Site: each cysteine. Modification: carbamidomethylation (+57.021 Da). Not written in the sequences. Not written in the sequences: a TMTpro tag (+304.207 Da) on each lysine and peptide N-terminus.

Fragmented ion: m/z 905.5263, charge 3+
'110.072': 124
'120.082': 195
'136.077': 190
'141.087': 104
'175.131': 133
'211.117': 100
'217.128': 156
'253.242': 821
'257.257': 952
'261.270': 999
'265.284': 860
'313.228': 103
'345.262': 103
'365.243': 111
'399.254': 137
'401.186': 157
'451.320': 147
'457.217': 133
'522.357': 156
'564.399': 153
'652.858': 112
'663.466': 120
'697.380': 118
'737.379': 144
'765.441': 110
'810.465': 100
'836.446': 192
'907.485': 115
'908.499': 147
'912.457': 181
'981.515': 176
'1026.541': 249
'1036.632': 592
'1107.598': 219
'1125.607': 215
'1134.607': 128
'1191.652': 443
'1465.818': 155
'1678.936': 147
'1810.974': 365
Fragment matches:
| m/z | ion |
|---|---|
| 451.320 | y1 |
| 564.399 | y2 |
| 663.466 | y3 |
| 1036.632 | y6 |
| 697.380 | b3 |
| 810.465 | b4 |
| 1026.541 | b6 |
| 1125.607 | b7 |
| 1465.818 | b10 |
| 1678.936 | b12 |
| 907.485 | b5-H2O |
| 1107.598 | b7-H2O |
| 120.082 | F immonium |
| 136.077 | Y immonium |
Leading candidate: TYQIDTVINLNVPFEVIK (very strong, 99%)
Mods: only the fixed ones; Chemical formula: C114[13C]14H206N24[15N]4O35; Theoretical neutral mass: 2713.5551 Da; Precursor error: +0.7 ppm; Bonds covered: 9 of 17; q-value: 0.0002; Protein: GTP:AMP phosphotransferase AK3, mitochondrial (Ak3, G3HS21); Protein positions: 105-122; Species: Cricetulus griseus

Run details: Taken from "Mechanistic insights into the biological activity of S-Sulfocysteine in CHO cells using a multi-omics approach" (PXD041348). The biological material was derived from Cricetulus griseus. Conditions of this sample: run type: fraction series; strain: CHO-K1 GS; material: cells; extract: tryptic peptides, high pH reversed-phase fraction; fraction: fraction 4. Protease used: trypsin. Data were collected on timsTOF Pro.